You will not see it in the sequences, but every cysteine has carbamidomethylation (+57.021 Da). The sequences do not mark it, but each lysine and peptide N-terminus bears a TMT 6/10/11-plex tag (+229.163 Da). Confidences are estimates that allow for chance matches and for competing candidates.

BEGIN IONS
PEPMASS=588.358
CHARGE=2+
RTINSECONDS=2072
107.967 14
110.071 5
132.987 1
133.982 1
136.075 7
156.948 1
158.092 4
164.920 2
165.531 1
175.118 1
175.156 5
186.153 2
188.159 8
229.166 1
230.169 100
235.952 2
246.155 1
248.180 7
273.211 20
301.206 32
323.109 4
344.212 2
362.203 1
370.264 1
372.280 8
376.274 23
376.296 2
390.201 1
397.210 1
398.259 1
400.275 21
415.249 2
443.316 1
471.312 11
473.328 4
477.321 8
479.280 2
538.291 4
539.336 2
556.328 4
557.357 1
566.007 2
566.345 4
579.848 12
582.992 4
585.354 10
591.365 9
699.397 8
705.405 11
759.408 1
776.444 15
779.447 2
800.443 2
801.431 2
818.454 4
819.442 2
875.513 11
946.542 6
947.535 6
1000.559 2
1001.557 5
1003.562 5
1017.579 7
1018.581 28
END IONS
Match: AVANNTK
Certainty: firm, 99%
Other contenders: none in contention
Cleavages seen: 6 of 6
Taxon: Mus musculus
Precursor neutral mass: 1174.701 Da
Fragment assignments: 230.169 -> cleaved tag | 301.206 -> b1 | 376.274 -> y1 | 400.275 -> b2 | 273.211 -> a1 | 776.444 -> y5 | 579.848 -> prec-NH3++ | 875.513 -> y6 | 705.405 -> y4 | 471.312 -> b3 | 585.354 -> b4 | 591.365 -> y3 | 477.321 -> y2 | 372.280 -> a2 | 699.397 -> b5 | 800.443 -> b6 | 557.357 -> a4 | 443.316 -> a3

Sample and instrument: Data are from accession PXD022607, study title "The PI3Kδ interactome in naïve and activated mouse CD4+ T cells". Sample: Mus musculus. The sample: material: CD4+ T cell blasts; extract: streptavidin affinity purification; mixed: p110δ-AviTag vs control pull-down, unstimulated vs TCR-stimulated. Proteolytic enzyme: trypsin. Acquired on Q Exactive Plus with HCD.